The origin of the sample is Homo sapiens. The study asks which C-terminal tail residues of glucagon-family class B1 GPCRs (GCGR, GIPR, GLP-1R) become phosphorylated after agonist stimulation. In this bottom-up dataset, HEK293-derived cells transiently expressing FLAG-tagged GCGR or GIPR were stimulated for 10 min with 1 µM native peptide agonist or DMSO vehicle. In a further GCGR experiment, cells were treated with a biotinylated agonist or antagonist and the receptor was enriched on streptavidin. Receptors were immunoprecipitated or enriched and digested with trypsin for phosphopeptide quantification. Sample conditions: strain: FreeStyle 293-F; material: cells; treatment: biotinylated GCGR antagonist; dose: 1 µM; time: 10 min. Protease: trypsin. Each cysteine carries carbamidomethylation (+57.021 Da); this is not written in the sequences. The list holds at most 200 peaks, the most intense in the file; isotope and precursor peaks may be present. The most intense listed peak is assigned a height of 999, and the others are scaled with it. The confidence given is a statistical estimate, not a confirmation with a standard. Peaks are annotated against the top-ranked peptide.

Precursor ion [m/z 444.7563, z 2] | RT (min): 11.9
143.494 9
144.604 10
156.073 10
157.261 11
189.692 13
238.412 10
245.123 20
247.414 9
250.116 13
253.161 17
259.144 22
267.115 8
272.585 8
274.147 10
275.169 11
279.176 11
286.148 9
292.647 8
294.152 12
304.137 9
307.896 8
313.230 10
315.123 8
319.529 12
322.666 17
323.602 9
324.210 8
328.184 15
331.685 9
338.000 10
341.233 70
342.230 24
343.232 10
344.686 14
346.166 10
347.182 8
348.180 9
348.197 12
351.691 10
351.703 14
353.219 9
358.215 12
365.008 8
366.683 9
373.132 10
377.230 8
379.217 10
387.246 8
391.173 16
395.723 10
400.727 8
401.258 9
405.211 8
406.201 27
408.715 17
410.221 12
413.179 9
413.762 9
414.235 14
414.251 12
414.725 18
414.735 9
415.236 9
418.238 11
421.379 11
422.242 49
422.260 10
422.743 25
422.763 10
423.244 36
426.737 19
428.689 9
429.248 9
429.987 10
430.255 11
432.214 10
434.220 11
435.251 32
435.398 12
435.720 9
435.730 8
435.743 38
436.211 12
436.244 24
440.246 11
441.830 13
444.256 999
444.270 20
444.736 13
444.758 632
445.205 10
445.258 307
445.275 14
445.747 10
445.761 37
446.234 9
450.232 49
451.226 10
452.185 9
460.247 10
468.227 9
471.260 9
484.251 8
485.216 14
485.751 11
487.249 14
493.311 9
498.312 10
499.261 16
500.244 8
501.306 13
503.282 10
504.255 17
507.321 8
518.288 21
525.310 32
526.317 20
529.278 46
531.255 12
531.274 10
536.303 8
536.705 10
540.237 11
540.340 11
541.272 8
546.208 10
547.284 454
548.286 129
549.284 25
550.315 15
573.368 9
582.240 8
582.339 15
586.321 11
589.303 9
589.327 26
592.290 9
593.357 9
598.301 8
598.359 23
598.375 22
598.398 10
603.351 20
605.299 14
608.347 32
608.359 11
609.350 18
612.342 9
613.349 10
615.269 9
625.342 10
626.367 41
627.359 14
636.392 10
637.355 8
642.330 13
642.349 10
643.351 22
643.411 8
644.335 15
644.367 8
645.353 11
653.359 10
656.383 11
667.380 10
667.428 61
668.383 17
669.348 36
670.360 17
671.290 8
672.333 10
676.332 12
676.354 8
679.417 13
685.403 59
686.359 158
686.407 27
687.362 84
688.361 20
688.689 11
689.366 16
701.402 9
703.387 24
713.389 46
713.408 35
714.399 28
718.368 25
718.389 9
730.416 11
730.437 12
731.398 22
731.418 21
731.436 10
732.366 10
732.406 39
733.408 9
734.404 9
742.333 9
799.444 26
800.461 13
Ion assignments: y4 (418.24); y5 +E (547.28); y5^2+ (274.15); y7 +KG (732.41); b3 +RKG (342.23); b6 +EAA (613.35); y2-17 (259.14); y5-18 (529.28); precursor-18^2+ (435.74); precursor^2+ (444.76); b3 iso1 (343.23); precursor-18^2+ iso1 (436.24); precursor^2+ iso1 (445.26); precursor^2+ iso2 (445.76); y5 iso1 (548.29); y7 iso1 (733.41)
Likeliest peptide: RKGEAATR (prob. 45%)
Measured neutral mass: 887.498 Da